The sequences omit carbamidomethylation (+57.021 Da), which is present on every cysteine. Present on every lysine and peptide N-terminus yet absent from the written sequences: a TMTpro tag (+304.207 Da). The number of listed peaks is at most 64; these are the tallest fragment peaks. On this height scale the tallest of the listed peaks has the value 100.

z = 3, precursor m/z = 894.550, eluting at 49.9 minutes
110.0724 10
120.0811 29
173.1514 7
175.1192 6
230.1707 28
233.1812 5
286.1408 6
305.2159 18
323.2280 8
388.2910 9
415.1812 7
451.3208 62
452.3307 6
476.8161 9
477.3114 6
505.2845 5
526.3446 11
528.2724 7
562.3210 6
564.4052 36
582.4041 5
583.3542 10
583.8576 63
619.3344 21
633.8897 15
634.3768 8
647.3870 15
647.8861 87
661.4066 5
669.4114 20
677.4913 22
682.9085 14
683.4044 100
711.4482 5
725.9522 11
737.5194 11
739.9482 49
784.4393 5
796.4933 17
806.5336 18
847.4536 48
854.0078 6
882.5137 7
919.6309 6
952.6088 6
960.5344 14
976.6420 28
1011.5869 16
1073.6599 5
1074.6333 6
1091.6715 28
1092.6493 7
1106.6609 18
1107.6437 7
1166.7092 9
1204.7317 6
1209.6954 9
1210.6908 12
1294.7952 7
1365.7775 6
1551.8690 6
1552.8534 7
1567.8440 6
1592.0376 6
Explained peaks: 451.3208 is y1; 564.4052 is y2; 677.4913 is y3; 806.5336 is y4; 976.6420 is y6; 737.5194 is b1; 952.6088 is b3; 526.3446 is b4^2+; 1166.7092 is b5; 583.8576 is b5^2+; 647.8861 is b6^2+; 683.4044 is b7^2+; 739.9482 is b8^2+; 796.4933 is b9^2+; 1073.6599 is y7-17; 305.2159 is cleaved tag
Proposed peptide: KQSVDQALLNGLELLK - 0.90
Modifications: only the fixed ones | Molecular formula: C102[13C]21H212N24[15N]6O34 | Calculated monoisotopic mass: 2680.6309 Da | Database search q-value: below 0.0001 | Observed mass: 2680.628 Da

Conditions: The material is from Mus musculus. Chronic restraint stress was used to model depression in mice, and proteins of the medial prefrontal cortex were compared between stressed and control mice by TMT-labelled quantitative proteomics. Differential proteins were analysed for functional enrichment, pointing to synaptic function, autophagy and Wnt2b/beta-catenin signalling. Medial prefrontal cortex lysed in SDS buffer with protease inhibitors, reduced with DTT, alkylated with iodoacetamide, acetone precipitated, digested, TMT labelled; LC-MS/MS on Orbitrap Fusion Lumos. Sample details: material: medial prefrontal cortex. The digest was prepared with trypsin. Tandem mass spectra were obtained on Orbitrap Fusion Lumos.